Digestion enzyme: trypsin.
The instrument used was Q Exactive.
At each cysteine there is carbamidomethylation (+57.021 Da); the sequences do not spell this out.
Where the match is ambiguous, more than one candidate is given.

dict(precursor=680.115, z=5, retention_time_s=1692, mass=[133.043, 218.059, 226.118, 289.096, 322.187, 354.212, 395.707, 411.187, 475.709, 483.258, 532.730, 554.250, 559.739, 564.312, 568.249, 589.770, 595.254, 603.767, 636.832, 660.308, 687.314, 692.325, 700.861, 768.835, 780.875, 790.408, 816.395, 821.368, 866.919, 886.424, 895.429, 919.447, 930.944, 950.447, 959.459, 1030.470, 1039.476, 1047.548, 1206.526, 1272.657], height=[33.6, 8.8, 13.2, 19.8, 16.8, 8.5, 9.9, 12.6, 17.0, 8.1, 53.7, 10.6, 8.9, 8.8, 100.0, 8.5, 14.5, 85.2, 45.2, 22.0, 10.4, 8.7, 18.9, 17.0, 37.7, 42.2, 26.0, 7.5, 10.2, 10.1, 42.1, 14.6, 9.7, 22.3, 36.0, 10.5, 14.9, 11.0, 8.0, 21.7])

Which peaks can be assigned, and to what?
immonium C(cam): 133.043
int(CG): 218.059
y3(2+): 226.118
int(CGA): 289.096
y2: 322.187
int(PQK): 354.212
y6(2+): 395.707
b7(2+): 411.187
b8(2+): 475.709
int(PQKE): 483.258
b9(2+): 532.730
b10-17(2+): 559.739
y4: 564.312
b10(2+): 568.249
b11-17(2+): 595.254
b11(2+): 603.767
y10(2+): 636.832
b12(2+): 660.308
b6: 692.325
y12(2+): 700.861
b14(2+): 768.835
y13(2+): 780.875
y6: 790.408
y14(2+): 816.395
b7: 821.368
y15(2+): 866.919
y16-18(2+): 886.424
y16(2+): 895.429
y7: 919.447
y17(2+): 930.944
y18-18(2+): 950.447
y18(2+): 959.459
y19-18(2+): 1030.470
y19(2+): 1039.476
y8: 1047.548
b11: 1206.526
y10: 1272.657

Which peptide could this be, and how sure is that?
AHHQFAEENAALCGAGTACGAPQKEPEIEFR
Match confidence: confident

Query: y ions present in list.
y2, y3, y4, y6, y7, y8, y10, y12, y13, y14, y15, y16, y17, y18 and y19.